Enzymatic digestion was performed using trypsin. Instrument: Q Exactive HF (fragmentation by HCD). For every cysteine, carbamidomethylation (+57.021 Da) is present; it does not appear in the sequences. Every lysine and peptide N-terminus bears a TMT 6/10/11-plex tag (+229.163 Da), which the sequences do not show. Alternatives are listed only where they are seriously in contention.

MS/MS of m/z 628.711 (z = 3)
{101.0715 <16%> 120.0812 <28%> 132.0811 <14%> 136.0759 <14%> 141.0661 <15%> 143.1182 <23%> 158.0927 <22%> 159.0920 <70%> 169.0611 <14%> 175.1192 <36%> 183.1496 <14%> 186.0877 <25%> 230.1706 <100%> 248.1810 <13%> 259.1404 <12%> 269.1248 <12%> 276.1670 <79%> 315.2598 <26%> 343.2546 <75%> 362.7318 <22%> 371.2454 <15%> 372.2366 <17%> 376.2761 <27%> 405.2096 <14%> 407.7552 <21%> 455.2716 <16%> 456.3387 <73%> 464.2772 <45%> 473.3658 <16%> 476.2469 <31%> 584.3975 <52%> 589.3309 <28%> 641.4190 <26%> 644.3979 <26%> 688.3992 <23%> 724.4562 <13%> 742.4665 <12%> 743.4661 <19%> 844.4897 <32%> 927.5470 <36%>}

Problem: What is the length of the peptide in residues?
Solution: 16 residues long.

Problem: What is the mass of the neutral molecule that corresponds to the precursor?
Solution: It is 1883.111 Da, since (m/z − 1.00728) × 3 gives that value.

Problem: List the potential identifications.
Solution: LLQGTQGIGVVLAETR
P(correct): 0.99

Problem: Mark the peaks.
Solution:
  175.1192 y1
  276.1670 y2
  405.2096 y3
  476.2469 y4
  589.3309 y5
  688.3992 y6
  844.4897 y8
  343.2546 b1
  456.3387 b2
  584.3975 b3
  641.4190 b4
  742.4665 b5
  927.5470 b7
  158.0927 y1-NH3
  259.1404 y2-NH3
  724.4562 b5-H2O
  315.2598 a1
  186.0877 QG internal
  101.0715 Q immonium
  230.1706 tag ion

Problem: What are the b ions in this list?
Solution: b1, b2, b3, b4, b5 and b7.

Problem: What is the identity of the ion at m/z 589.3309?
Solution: m/z 589.3309 = y5; the last 5 residues (LAETR), charge 1+.

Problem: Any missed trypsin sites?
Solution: Zero.

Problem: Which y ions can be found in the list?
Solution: y1, y2, y3, y4, y5, y6 and y8.